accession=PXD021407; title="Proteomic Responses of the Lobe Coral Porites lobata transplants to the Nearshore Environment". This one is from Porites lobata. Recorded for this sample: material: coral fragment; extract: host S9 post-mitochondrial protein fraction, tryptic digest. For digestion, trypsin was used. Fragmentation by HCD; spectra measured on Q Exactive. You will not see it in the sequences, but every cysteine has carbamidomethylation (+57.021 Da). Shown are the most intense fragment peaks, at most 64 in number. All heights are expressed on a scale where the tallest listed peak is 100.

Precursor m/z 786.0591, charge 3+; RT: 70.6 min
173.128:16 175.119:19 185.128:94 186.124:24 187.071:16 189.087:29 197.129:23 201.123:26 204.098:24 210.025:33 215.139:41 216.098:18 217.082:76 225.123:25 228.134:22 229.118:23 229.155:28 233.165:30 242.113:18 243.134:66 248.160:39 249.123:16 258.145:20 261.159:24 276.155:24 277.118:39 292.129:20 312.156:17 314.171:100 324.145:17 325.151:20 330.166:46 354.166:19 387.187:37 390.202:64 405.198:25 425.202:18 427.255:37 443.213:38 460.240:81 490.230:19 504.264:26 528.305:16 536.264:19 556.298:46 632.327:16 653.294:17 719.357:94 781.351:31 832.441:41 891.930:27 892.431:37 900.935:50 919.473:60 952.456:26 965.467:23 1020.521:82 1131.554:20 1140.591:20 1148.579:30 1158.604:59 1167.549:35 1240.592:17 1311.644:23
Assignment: ALELEPGSTFYQTSLSQVEEK
Confidence: secure
Mods: none
Monoisotopic mass: 2355.1482 Da
Intensity explained: 61%
Bond coverage: 14 of 20
Source protein: SGTA homodimerisation domain-containing protein (PLOB_00006125, A0ABN8QHD5)
Protein positions: 203-223
Protein's organism: Porites lobata
Precursor neutral mass: 2355.155 Da
Ion assignments:
173.128 16 internal SL-CO
175.119 19 ?
185.128 94 b2
186.124 24 ?
187.071 16 ?
189.087 29 internal ST
197.129 23 ?
201.123 26 internal SL
204.098 24 ?
210.025 33 ?
215.139 41 internal LE-CO
216.098 18 internal SQ
217.082 76 ?
225.123 25 internal LE-H2O
228.134 22 internal QV
229.118 23 internal VE
229.155 28 ?
233.165 30 ?
242.113 18 internal PGS
243.134 66 internal LE
248.160 39 ?
249.123 16 internal TF
258.145 20 y2-H2O
261.159 24 ?
276.155 24 y2
277.118 39 ?
292.129 20 internal YQ
312.156 17 ?
314.171 100 b3
324.145 17 ?
325.151 20 ?
330.166 46 ?
354.166 19 ?
387.187 37 y3-H2O
390.202 64 ?
405.198 25 y3
425.202 18 ?
427.255 37 b4
443.213 38 ?
460.240 81 y8^2+
490.230 19 internal PGSTF
504.264 26 y4
528.305 16 a5
536.264 19 ?
556.298 46 b5
632.327 16 y5
653.294 17 internal PGSTFY
719.357 94 y6
781.351 31 ?
832.441 41 y7
891.930 27 y16-H2O^2+
892.431 37 y16-NH3^2+
900.935 50 y16^2+
919.473 60 y8
952.456 26 ?
965.467 23 ?
1020.521 82 y9
1131.554 20 y10-NH3
1140.591 20 ?
1148.579 30 y10
1158.604 59 ?
1167.549 35 ?
1240.592 17 ?
1311.644 23 y11